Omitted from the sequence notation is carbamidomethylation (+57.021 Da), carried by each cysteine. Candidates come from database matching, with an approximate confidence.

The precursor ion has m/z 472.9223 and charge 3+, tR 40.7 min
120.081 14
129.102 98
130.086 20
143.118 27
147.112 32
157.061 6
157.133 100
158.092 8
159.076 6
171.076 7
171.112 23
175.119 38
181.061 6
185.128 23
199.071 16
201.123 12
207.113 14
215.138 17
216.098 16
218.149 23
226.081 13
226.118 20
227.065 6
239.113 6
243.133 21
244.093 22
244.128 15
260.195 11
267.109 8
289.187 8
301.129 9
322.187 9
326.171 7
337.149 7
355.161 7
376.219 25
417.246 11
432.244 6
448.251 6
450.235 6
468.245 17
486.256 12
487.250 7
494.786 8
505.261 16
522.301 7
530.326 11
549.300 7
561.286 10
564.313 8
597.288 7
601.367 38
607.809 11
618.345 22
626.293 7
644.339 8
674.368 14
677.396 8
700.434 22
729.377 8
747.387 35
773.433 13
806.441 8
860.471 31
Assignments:
  147.112 y_1
  218.149 y_2
  289.187 y_3
  376.219 y_4
  505.261 y_5
  618.345 y_6
  747.387 y_7
  860.471 y_8
  494.786 y_9(2+)
  185.128 b_2
  129.102 y_1-18
  130.086 y_1-17
  201.123 y_2-17
  487.250 y_5-18
  244.128 y_5-18(2+)
  729.377 y_7-18
  157.133 a_2
  486.256 int. LEDK
Proposed sequence: ALEDKLELESAAK (prob. 99%)
PTMs: none
Monoisotopic mass: 1415.7508 Da
Precursor mass error: -4.0 ppm
Matched intensity: 47%
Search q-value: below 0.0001
Protein: Golgin subfamily A member 4 (Golga4, Q91VW5)
Position in protein: 1639-1651
Organism: Mus musculus
Precursor neutral mass: 1415.745 Da
Apparently also in the isolation window: NEVALLER (2+, m/z 472.26): y_1 175.119, b_2 244.093, y_3 417.246, y_4 530.326, y_5 601.367, y_6 700.434

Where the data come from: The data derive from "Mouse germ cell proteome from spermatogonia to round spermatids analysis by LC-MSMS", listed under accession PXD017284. The sample analysed here came from Mus musculus. Experimental condition: material: male germ cells; time: round spermatids; fraction: fraction 1. Digestion was done with trypsin. Fragmentation was carried out by HCD, with Q Exactive HF as the instrument.